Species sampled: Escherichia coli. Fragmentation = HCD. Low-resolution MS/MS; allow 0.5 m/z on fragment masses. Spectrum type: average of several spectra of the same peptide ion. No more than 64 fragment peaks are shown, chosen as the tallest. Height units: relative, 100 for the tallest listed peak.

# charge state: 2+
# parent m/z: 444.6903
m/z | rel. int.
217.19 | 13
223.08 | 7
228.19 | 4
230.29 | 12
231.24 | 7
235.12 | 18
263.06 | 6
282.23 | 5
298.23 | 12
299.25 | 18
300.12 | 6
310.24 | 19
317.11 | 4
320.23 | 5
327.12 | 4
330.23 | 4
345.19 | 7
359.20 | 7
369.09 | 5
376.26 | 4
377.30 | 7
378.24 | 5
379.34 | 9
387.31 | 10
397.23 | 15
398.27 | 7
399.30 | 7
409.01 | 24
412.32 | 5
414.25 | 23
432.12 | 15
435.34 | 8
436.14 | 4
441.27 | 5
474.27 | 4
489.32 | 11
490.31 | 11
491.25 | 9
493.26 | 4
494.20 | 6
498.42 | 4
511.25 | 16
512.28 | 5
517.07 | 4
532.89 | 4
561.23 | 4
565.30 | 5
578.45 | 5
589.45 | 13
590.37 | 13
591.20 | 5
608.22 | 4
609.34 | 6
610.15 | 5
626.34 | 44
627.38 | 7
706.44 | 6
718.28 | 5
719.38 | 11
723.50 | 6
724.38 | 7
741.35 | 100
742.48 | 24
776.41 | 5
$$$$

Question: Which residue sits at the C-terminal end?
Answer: Lysine (K)

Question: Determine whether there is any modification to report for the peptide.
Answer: Negative.

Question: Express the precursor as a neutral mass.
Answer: Subtract 1.00728 from the m/z and multiply the result by 2: 887.366 Da.

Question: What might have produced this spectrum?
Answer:
1. FDDNSYK (confidence 0.99)

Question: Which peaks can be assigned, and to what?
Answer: 741.35 y6; 626.34 y5; 742.48 y6 iso1; 310.24 y2; 235.12 a2; 511.25 y4; 397.23 y3; 379.34 y3-18; 627.38 y5 iso1; 263.06 b2; 609.34 y5-17; 512.28 y4 iso1; 474.27 b4-18; 561.23 b5-18; 493.26 y4-18

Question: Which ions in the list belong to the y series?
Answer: y2, y3, y4, y5 and y6.

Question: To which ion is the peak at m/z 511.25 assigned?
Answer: m/z 511.25 is y4: the last 4 residues (NSYK), charge 1+.

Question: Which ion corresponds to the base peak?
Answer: That peak, m/z 741.35, is y6: the last 6 residues (DDNSYK), charge 1+.

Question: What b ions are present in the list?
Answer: b2.